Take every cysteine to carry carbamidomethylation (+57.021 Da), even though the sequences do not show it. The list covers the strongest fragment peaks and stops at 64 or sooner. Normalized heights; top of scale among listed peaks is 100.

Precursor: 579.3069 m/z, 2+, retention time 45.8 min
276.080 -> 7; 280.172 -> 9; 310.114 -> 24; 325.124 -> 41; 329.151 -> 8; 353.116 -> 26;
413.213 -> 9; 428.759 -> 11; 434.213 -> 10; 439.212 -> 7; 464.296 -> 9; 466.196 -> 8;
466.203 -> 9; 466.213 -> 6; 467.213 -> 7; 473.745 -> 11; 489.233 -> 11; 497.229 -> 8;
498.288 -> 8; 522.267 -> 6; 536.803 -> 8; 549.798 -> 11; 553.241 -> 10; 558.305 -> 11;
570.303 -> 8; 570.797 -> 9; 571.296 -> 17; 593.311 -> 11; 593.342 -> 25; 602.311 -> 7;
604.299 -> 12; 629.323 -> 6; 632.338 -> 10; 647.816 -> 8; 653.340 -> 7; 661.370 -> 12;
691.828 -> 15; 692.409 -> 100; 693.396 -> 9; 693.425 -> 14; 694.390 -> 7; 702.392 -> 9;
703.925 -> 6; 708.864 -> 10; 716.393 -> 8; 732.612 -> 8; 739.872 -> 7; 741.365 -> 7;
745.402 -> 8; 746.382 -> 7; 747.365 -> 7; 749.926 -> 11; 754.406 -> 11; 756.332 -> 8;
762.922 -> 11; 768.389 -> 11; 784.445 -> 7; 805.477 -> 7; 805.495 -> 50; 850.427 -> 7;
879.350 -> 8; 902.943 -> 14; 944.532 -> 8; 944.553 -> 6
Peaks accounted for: {"y5": 593.342, "y6": 692.409, "y7": 805.495, "b3": 353.116, "b4": 466.203, "a3": 325.124, "precursor-H2O 2+": 570.303, "precursor-NH3 2+": 570.797}
Top hit: [+43.0058]-GDHLVGFTLR
Probability correct: 0.35
Alternatives: something else, 0.65
Measured neutral mass: 1156.599 Da

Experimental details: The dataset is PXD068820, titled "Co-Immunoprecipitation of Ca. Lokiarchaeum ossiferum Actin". Sample species: Candidatus Lokiarchaeum ossiferum. Sample details: material: formaldehyde-crosslinked cell lysate; treatment: anti-Lokiactin antibody pull-down; extract: immunoprecipitation, on-bead digest. The peptides come from proteins digested with trypsin. Spectrometer: timsTOF HT.